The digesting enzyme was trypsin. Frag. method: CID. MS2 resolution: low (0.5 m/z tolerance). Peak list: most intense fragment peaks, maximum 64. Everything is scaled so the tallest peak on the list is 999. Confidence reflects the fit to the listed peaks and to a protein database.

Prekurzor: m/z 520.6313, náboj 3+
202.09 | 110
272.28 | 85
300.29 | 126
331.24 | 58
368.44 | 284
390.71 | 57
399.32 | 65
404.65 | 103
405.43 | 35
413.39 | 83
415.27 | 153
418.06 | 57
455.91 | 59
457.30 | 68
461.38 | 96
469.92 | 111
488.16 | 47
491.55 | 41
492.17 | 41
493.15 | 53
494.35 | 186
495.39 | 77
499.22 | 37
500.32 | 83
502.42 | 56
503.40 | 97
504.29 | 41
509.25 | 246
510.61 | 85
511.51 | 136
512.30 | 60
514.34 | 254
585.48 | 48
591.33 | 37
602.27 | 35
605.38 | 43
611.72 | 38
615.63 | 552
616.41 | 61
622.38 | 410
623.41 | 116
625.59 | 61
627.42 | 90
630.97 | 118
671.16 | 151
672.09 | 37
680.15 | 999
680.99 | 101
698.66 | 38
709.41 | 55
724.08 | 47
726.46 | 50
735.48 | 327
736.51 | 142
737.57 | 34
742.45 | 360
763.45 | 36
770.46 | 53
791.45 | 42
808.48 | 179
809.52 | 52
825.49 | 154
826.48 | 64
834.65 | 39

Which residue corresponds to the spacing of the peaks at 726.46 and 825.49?
Measured gap 99.03 versus residue mass 99.07: a match to valine (V).

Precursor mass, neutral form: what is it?
1558.872 Da, obtained as 3 × (m/z − 1.00728).

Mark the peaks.
494.35 is y4, 622.38 is y5, 735.48 is y6, 368.44 is y6²⁺, 834.65 is y7, 615.63 is y11²⁺, 680.15 is y12²⁺, 202.09 is b2, 331.24 is b3, 726.46 is b7, 825.49 is b8, 413.39 is b8²⁺, 469.92 is b9²⁺, 605.38 is y5-NH3, 499.22 is b5-NH3, 709.41 is b7-NH3, 808.48 is b8-NH3, 495.39 is y4 13C, 623.41 is y5 13C, 736.51 is y6 13C, 809.52 is b8-NH3 13C, 826.48 is b8 13C

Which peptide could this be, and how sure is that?
SNEGKPLVIQFTVK
Chance of being right: 99%